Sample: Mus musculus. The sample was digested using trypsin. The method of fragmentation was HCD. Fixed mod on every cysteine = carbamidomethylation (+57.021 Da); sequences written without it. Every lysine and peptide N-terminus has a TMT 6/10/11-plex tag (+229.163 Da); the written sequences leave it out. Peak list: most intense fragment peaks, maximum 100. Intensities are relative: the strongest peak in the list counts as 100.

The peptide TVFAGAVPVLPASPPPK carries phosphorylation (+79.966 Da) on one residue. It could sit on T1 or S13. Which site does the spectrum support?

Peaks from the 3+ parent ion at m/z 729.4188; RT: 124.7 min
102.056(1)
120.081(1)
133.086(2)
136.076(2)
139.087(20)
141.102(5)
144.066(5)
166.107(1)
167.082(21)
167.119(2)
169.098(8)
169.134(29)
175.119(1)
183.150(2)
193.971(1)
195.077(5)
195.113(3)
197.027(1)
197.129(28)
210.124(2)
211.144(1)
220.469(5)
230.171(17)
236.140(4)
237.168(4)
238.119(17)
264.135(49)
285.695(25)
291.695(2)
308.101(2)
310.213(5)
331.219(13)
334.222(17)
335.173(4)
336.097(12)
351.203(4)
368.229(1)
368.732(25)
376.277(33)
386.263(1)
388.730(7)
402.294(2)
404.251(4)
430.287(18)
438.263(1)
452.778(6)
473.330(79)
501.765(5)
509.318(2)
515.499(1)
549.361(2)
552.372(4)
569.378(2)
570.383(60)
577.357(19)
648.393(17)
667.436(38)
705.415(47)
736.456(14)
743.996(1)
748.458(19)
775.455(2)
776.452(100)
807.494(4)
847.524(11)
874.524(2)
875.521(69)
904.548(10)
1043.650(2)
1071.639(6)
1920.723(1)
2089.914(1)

Site: S13. Peptide: TVFAGAVPVLPAS(+79.97)PPPK. Putting the modification on S13 matches b5 at 705.415, b6 at 776.452 and b7 at 875.521; putting it on T1 does not.

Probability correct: 0.99
Annotated peaks:
376.277 y1
473.330 y2
237.168 y2^2
570.383 y3
285.695 y3^2
667.436 y4
334.222 y4^2
501.765 y7^2
331.219 b1
430.287 b2
577.357 b3
648.393 b4
705.415 b5
776.452 b6
875.521 b7
1071.639 b9
552.372 y3-H2O
736.456 y5-H3PO4
368.732 y5-H3PO4^2
807.494 y6-H3PO4
404.251 y6-H3PO4^2
904.548 y7-H3PO4
452.778 y7-H3PO4^2
509.318 y8-H3PO4^2
402.294 a2
549.361 a3
748.458 a6
847.524 a7
1043.650 a9
141.102 int. PA-CO
167.119 int. PP-CO
169.098 int. PA
169.134 int. VP-CO
183.150 int. LP-CO
195.113 int. PP
197.129 int. VP
211.144 int. LP
310.213 int. PVL
336.097 int. PAS(+79.97)
120.081 immonium F
230.171 whole tag